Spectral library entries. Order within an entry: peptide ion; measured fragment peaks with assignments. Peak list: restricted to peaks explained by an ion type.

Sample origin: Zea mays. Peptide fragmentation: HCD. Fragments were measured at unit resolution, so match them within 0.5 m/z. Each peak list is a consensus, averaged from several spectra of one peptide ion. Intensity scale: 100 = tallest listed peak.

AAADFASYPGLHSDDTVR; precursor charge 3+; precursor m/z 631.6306
- 136.10 | 31 <imm(Y)>;
- 143.10 | 49 <b2>;
- 214.17 | 12 <b3>;
- 329.19 | 16 <b4>;
- 334.22 | 19 <y9(3+)>;
- 491.36 | 5 <y9-H2O(2+)>;
- 539.97 | 19 <y10-H2O(2+)>;
- 605.41 | 9 <y5>;
- 700.60 | 9 <y13-H2O(2+)>;
- 783.17 | 16 <y14(2+)>;
- 829.48 | 43 <y7>;
- 830.49 | 15 <y7 M+1>;
- 942.55 | 8 <y8>;
- 999.57 | 18 <y9>;
- 1096.62 | 100 <y10>;
- 1097.59 | 46 <y10 M+1>;
- 1259.68 | 5 <y11>
Chance of being right: 99%

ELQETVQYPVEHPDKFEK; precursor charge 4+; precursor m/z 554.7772
- 129.04 | 20 <y1-H2O>;
- 136.05 | 82 <imm(Y)>;
- 147.08 | 17 <y1>;
- 215.09 | 9 <a2>;
- 225.06 | 15 <b2-H2O>;
- 258.12 | 14 <y2-H2O>;
- 353.09 | 20 <b3-H2O>;
- 409.39 | 20 <y10(3+)>;
- 500.36 | 16 <b4 or y12-H2O(3+)>;
- 515.30 | 10 <y8(2+)>;
- 544.89 | 10 <b9(2+)>;
- 551.21 | 11 <y4>;
- 565.27 | 20 <y9(2+)>;
- 583.19 | 17 <b5-H2O>;
- 604.43 | 11 <y10-H2O(2+)>;
- 613.44 | 100 <y10(2+)>;
- 682.39 | 9 <b6-H2O>;
- 694.81 | 24 <y11(2+)>;
- 763.30 | 41 <y6>;
- 764.35 | 17 <y6 M+1>;
- 883.36 | 11 <y7-NH3>;
- 900.39 | 11 <y7>;
- 1029.47 | 10 <y8>;
- 1225.61 | 11 <y10>
Chance of being right: 99%

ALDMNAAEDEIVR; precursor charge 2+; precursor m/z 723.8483
- 516.24 | 41 <y4>;
- 831.36 | 100 <y7>;
- 902.39 | 77 <y8>;
- 903.38 | 34 <y8 M+1>;
- 999.43 | 20 <y9-NH3>;
- 1016.41 | 81 <y9>;
- 1017.39 | 37 <y9 M+1>;
- 1147.45 | 35 <y10>;
- 1148.43 | 15 <y10 M+1>;
- 1262.50 | 43 <y11>;
- 1263.51 | 30 <y11 M+1>
Chance of being right: 99%

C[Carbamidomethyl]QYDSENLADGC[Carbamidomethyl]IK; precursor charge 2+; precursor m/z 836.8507
- 260.28 | 18 <y2>;
- 435.24 | 13 <b3-NH3>;
- 477.32 | 100 <y4>;
- 663.39 | 79 <y6>;
- 776.46 | 37 <y7>;
- 1019.55 | 29 <y9>;
- 1221.61 | 68 <y11>;
- 1367.75 | 8 <y12-NH3>;
- 1384.67 | 90 <y12>;
- 1385.66 | 48 <y12 M+1>
Chance of being right: 99%